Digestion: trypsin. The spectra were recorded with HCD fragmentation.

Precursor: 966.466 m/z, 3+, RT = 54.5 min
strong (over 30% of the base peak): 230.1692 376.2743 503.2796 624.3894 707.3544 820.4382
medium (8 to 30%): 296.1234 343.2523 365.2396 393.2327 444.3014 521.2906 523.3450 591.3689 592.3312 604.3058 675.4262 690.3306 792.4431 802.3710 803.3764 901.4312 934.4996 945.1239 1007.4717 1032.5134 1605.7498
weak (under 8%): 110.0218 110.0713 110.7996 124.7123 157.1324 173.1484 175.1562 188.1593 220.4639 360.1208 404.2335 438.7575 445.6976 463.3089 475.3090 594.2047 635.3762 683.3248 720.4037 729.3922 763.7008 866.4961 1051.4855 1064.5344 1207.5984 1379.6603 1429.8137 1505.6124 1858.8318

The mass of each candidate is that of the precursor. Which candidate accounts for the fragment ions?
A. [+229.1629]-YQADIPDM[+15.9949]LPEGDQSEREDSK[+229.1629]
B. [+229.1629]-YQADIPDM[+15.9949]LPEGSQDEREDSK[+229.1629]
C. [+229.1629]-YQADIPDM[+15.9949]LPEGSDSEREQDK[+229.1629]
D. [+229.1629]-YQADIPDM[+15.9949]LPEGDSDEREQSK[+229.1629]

Result: D, [+229.1629]-YQADIPDM[+15.9949]LPEGDSDEREQSK[+229.1629]. The b and y ion matches total 14 for A, 12 for B, 11 for C and 18 for D.

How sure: 99%
Fragment ions: 376.27 -> y1, 463.31 -> y2, 591.37 -> y3, 720.40 -> y4, 438.76 -> y5²⁺, 503.28 -> y6²⁺, 1207.60 -> y8, 604.31 -> y8²⁺, 1379.66 -> y10, 690.33 -> y10²⁺, 1605.75 -> y12, 803.38 -> y12²⁺, 393.23 -> b1, 521.29 -> b2, 592.33 -> b3, 707.35 -> b4, 820.44 -> b5, 1032.51 -> b7, 365.24 -> a1, 792.44 -> a5, 360.12 -> int PDM[+15.9949], 230.17 -> cleaved tag